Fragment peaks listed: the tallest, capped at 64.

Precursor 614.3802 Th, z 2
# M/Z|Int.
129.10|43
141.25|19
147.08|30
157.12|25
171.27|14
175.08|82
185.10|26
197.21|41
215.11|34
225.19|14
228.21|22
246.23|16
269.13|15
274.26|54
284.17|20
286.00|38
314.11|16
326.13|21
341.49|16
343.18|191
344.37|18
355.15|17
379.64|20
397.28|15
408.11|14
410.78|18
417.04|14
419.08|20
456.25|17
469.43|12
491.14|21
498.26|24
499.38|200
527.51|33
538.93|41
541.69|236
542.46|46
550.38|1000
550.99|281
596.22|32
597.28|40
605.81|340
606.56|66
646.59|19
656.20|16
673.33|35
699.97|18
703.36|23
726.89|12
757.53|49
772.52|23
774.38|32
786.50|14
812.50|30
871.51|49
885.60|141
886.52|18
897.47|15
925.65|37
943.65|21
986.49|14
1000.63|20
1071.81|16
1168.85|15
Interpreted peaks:
* 147.08 = y1
* 673.33 = y6
* 772.52 = y7
* 885.60 = y8
* 1000.63 = y9
* 228.21 = b2
* 343.18 = b3
* 812.50 = b8
* 925.65 = b9
* 541.69 = b10²⁺
* 326.13 = b3-NH3
* 605.81 = p-H2O²⁺
* 886.52 = y8 M+1
Suggested sequence: RADIVLSGLRK
Confidence in the match: almost certain
Alternative assignments: none
Elemental formula: C53H98N18O15
Calculated monoisotopic mass: 1226.7459 Da
Error: -0.0 ppm
Matched intensity: 30%
From protein: FHA domain containing protein (MSMEI_1595, I7FGU0)
Position in protein: 43-53
Protein's organism: Mycolicibacterium smegmatis
Order not fixed by the main ion series: R1-A2, L6-G8

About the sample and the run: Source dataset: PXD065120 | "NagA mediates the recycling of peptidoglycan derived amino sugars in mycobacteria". The analysed material came from Mycolicibacterium smegmatis. The sample: material: whole cells; medium: Middlebrook 7H9; time: mid-exponential phase (OD600 0.8); genotype: wild type. Proteins were digested with trypsin. The mass spectrometer was Orbitrap Fusion. Fragments were measured at unit resolution, so match them within 0.5 m/z.